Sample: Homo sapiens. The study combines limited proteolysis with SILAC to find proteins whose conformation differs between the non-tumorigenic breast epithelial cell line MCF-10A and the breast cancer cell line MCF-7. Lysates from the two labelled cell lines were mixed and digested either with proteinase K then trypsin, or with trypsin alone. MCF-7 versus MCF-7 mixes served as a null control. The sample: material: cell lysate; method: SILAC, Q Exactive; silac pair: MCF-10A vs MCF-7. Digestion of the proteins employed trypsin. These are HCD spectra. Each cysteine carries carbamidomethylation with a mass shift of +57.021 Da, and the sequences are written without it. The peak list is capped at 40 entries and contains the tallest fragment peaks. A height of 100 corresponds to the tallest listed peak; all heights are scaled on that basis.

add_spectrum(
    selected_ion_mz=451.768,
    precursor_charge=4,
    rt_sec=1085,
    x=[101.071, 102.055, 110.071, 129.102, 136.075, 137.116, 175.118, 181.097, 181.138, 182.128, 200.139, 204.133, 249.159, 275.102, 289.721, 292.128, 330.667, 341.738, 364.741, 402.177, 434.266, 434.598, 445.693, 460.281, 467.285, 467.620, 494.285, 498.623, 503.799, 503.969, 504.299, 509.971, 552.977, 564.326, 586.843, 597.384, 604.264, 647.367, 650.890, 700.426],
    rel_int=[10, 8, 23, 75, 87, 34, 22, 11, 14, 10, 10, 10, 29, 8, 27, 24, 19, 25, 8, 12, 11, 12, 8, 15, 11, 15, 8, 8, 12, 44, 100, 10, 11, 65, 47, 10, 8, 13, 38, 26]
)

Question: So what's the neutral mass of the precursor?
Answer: 1803.043 Da [(m/z − 1.00728) × 4].

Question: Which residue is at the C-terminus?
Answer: R, arginine.

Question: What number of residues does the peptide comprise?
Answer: 15 residues in total.

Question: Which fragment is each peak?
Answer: 175.118 y1 +R, 494.285 y8^2+, 586.843 y10^2+ +GK, 650.890 y11^2+ +K, 434.266 y11^3+, 509.971 y13^3+ +QV, 564.326 y14^3+ +Y, 700.426 b12^2+, 467.285 b12^3+, 249.159 a2, 101.071 imm Q, 102.055 imm E, 136.075 imm Y, 434.598 y11^3+ isotope, 467.620 b12^3+ isotope

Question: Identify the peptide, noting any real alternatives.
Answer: LYQVKGKKNIRATER (high)

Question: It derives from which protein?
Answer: Macrophage-capping protein (CAPG, P40121), residues 139 to 153.

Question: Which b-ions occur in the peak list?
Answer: b12.

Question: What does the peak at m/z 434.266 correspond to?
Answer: The m/z 434.266 peak is y11^3+, meaning the last 11 residues (KGKKNIRATER), charge 3+.